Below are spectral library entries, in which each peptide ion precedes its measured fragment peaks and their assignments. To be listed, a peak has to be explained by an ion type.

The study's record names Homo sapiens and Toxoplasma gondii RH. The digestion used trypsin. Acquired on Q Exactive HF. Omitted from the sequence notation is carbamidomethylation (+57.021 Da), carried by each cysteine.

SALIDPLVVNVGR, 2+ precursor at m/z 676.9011
mass = 201.124; rel = 3; id = int. ID-CO
mass = 229.118; rel = 2; id = int. ID
mass = 244.166; rel = 5; id = a3
mass = 272.161; rel = 7; id = b3
mass = 342.204; rel = 3; id = int. LID
mass = 427.269; rel = 2; id = y8++
mass = 445.256; rel = 2; id = y4
mass = 544.322; rel = 6; id = y5
mass = 643.394; rel = 7; id = y6
mass = 668.392; rel = 4; id = precursor-NH3++
mass = 756.470; rel = 2; id = y7
mass = 853.527; rel = 100; id = y8
mass = 968.555; rel = 58; id = y9
mass = 1081.642; rel = 20; id = y10
Chance of being right: 99%

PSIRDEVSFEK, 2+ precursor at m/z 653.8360
mass = 129.103; rel = 10; id = y1-H2O
mass = 258.145; rel = 13; id = y2-H2O
mass = 698.352; rel = 36; id = b6
mass = 797.418; rel = 34; id = b7
mass = 856.454; rel = 20; id = a8
mass = 866.441; rel = 44; id = b8-H2O
mass = 884.451; rel = 67; id = b8
mass = 1003.525; rel = 90; id = a9
mass = 1031.518; rel = 74; id = b9
mass = 1132.568; rel = 81; id = a10
mass = 1160.562; rel = 100; id = b10
Chance of being right: 99%

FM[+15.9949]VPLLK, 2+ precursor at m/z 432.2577
mass = 120.081; rel = 41; id = F immonium
mass = 129.103; rel = 12; id = y1-H2O
mass = 130.087; rel = 8; id = y1-NH3
mass = 147.113; rel = 13; id = y1
mass = 169.135; rel = 3; id = int. VP-CO
mass = 183.150; rel = 7; id = int. PL-CO
mass = 197.129; rel = 5; id = int. VP
mass = 211.144; rel = 16; id = int. PL
mass = 219.116; rel = 3; id = int. M[+15.9949]V-CO
mass = 231.114; rel = 13; id = b2-CH4SO
mass = 242.187; rel = 3; id = y2-H2O
mass = 247.112; rel = 3; id = int. M[+15.9949]V
mass = 260.198; rel = 21; id = y2
mass = 295.111; rel = 27; id = b2
mass = 310.214; rel = 11; id = int. VPL
mass = 324.230; rel = 16; id = int. PLL
mass = 373.282; rel = 8; id = y3
mass = 394.179; rel = 9; id = b3
mass = 400.259; rel = 5; id = precursor-CH4SO++
mass = 423.297; rel = 8; id = int. VPLL
mass = 457.250; rel = 6; id = int. M[+15.9949]VPL
mass = 470.335; rel = 100; id = y4
mass = 491.229; rel = 6; id = b4
mass = 540.315; rel = 13; id = b5-CH4SO
mass = 569.401; rel = 58; id = y5
mass = 652.442; rel = 33; id = y6-CH4SO
mass = 716.436; rel = 22; id = y6
Chance of being right: 99%

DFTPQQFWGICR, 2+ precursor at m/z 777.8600
mass = 120.081; rel = 5; id = F immonium
mass = 175.119; rel = 6; id = y1
mass = 226.119; rel = 3; id = int. PQ
mass = 235.108; rel = 6; id = a2
mass = 263.103; rel = 2; id = b2
mass = 354.178; rel = 3; id = int. PQQ
mass = 505.255; rel = 7; id = y4
mass = 587.779; rel = 2; id = y9-NH3++
mass = 596.296; rel = 8; id = y9++
mass = 674.311; rel = 3; id = y5-NH3
mass = 691.335; rel = 22; id = y5
mass = 838.404; rel = 30; id = y6
mass = 966.466; rel = 49; id = y7
mass = 1077.500; rel = 18; id = y8-NH3
mass = 1094.523; rel = 13; id = y8
mass = 1191.576; rel = 100; id = y9
Chance of being right: 90%

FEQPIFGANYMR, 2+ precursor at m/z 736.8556
mass = 120.081; rel = 3; id = F immonium
mass = 175.119; rel = 4; id = y1
mass = 249.124; rel = 3; id = a2
mass = 277.117; rel = 3; id = b2
mass = 583.266; rel = 3; id = y4
mass = 711.325; rel = 20; id = y6
mass = 858.391; rel = 30; id = y7
mass = 971.478; rel = 12; id = y8
mass = 986.468; rel = 4; id = b9-H2O
mass = 1068.532; rel = 100; id = y9
Chance of being right: 99%